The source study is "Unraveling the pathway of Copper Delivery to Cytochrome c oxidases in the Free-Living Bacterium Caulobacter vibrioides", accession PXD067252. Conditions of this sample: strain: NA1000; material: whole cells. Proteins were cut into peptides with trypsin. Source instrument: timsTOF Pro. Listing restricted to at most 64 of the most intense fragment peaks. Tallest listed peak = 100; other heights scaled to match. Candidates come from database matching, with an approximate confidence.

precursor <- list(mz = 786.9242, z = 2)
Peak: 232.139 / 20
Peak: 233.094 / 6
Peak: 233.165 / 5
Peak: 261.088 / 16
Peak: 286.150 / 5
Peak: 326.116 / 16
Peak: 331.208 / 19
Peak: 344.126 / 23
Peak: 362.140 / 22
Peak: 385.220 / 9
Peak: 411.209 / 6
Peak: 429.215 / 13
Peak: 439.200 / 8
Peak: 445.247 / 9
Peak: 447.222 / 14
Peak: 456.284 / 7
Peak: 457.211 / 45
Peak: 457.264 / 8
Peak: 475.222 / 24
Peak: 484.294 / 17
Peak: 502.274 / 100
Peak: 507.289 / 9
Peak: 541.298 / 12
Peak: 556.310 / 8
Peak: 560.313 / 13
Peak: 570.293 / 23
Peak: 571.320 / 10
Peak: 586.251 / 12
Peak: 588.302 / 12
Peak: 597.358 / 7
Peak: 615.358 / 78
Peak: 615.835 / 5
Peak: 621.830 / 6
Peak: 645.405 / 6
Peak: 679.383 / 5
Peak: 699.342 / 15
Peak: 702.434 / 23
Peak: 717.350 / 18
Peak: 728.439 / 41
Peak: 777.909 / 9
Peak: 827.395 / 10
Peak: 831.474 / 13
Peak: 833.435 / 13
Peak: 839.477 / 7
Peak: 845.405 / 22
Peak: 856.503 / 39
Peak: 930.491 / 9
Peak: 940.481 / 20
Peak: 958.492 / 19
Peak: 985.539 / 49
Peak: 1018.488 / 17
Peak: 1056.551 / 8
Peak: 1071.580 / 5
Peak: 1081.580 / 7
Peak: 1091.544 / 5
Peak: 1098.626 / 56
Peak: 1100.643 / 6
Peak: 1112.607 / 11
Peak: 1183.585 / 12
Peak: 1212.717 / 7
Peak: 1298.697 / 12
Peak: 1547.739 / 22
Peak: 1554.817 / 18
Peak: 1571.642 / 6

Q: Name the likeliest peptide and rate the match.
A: EMTILEQLLGNVGR (prob. 99%)

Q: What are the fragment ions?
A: y5+ (502.274) | y6+ (615.358) | y10+ (1098.626) | y9+ (985.539) | b4-H2O+ (457.211) | y7+ (728.439) | y8+ (856.503) | b4+ (475.222) | b3-H2O+ (344.126) | b5-H2O+ (570.293) | b3+ (362.140) | b7+ (845.405) | b8-H2O+ (940.481) | y2+ (232.139) | b8+ (958.492) | y3+ (331.208) | b6+ (717.350) | b2+ (261.088) | b6-H2O+ (699.342) | a5+ (560.313) | b5+ (588.302) | y10-NH3++ (541.298) | b7-H2O+ (827.395) | y4+ (445.247) | precursor-H2O++ (777.909) | a8+ (930.491) | TILE internal (457.264) | y10-NH3+ (1081.580) | y8-NH3+ (839.477) | y11-H2O++ (597.358) | a2+ (233.094) | b9+ (1071.580)

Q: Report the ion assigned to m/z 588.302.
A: m/z 588.302 is identified as b5+, representing the first 5 residues (EMTIL), charge 1+.